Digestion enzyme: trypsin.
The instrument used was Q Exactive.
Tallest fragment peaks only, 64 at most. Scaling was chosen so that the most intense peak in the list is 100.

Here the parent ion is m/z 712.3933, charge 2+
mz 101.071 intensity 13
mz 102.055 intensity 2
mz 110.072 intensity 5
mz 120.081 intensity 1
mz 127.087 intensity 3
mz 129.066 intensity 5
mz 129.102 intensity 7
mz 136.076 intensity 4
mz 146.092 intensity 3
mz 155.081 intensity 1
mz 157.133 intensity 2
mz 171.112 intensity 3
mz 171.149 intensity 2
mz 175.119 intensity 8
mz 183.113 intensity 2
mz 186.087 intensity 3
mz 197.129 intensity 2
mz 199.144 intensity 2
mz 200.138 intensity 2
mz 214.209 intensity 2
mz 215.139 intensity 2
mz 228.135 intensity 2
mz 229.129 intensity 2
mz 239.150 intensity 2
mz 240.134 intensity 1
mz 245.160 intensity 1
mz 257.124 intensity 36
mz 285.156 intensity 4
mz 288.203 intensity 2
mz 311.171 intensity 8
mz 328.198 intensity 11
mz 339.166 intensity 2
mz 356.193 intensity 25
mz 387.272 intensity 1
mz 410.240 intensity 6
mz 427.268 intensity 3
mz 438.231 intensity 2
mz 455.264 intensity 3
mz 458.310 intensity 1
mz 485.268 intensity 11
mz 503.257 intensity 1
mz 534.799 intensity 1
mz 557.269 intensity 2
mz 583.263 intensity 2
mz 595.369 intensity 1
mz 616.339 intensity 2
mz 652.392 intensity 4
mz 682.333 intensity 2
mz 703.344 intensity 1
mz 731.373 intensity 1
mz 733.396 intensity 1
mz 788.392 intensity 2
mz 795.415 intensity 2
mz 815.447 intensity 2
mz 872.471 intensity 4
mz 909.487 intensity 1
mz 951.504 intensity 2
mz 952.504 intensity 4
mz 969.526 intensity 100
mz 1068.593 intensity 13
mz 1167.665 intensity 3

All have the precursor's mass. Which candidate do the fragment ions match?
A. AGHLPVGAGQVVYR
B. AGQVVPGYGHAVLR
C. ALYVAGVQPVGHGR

Pick B, AGQVVPGYGHAVLR. Matched b and y ions by option: 2 for A, 17 for B and 1 for C.

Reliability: confident, 99%
Explained peaks: 101.071 [a2+], 110.072 [imm H], 127.087 [int(PG-CO)], 129.066 [b2+], 136.076 [imm Y], 155.081 [int(PG)], 171.112 [int(AV)], 171.149 [int(VV-CO)], 175.119 [y1+], 186.087 [int(GQ)], 197.129 [int(VP)], 199.144 [int(VV)], 200.138 [int(QV-CO)], 228.135 [int(QV)], 229.129 [a3+], 257.124 [b3+], 285.156 [int(GQV)], 288.203 [y2+], 328.198 [a4+], 339.166 [b4-NH3+], 356.193 [b4+], 387.272 [y3+], 427.268 [a5+], 438.231 [b5-NH3+], 455.264 [b5+], 458.310 [y4+], 485.268 [y9++], 534.799 [y10++], 583.263 [int(PGYGHA)], 595.369 [y5+], 616.339 [b13-H2O++], 652.392 [y6+], 815.447 [y7+], 872.471 [y8+], 952.504 [y9-NH3+], 969.526 [y9+], 1068.593 [y10+], 1167.665 [y11+]